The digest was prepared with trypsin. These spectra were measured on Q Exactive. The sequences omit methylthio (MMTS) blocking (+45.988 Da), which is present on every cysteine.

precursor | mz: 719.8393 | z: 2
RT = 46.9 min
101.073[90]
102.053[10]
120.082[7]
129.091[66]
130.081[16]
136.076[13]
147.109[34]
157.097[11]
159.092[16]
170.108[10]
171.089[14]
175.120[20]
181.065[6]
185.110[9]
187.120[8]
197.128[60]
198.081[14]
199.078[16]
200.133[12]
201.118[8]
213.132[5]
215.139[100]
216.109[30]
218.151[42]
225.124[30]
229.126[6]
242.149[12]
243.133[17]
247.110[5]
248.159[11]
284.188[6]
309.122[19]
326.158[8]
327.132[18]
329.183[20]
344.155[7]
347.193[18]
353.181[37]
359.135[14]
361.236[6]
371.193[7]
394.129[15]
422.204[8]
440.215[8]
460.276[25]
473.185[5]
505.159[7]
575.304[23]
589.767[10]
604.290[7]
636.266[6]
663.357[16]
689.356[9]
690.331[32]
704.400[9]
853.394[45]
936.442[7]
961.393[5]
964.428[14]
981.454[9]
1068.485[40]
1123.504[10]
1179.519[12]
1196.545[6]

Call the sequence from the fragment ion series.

Precursor m/z 719.8393 at 2+ works out to 1437.664 Da neutral mass.

Stepping through the y ions from the C-terminus, beginning from water plus a proton (19.018):
y2 218.151: +199.133 = possibly A + K (order not shown)
y3 347.193: +129.042 = E
y4 460.276: +113.083 = L/I
y5 575.304: +115.028 = D
y6 690.331: +115.027 = D
y7 853.394: +163.063 = Y
y8 981.454: +128.060 = Q
y9 1068.485: +87.031 = S
y10 1196.545: +128.060 = Q
From: last y ion; to: whole peptide (MH+); difference: 242.13 = possibly E + L/I, or K + N (order not shown)

The b-ion series, read from the N-terminus, with a start of 1.007 (one proton):
b2 243.133: +242.126 = possibly E + L/I, or K + N (order not shown)
b3 371.193: +128.060 = Q

Sequence with mass gaps: (242.126 Da)QSQYDDLE(199.133 Da). I and L are not distinguished.

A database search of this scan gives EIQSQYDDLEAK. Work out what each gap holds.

EI weighs 242.127, for the gap of 242.126.
AK weighs 199.132, for the gap of 199.133.
Peptide mass: 1437.662 Da (calculated).

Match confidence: near certain
Fragment annotation: 215.14 = a2; 853.39 = y7; 218.15 = y2; 1068.49 = y9; 353.18 = b3-H2O; 690.33 = y6; 225.12 = b2-H2O; 460.28 = y4; 575.30 = y5; 329.18 = y3-H2O; 347.19 = y3; 243.13 = b2; 964.43 = y8-NH3; 136.08 = immonium Y; 242.15 = internal IQ; 1179.52 = y10-NH3; 589.77 = y10-H2O^2; 981.45 = y8; 440.22 = b4-H2O; 371.19 = b3; 344.16 = internal QSQ; 1196.55 = y10; 473.19 = internal DDLE; 961.39 = b8-H2O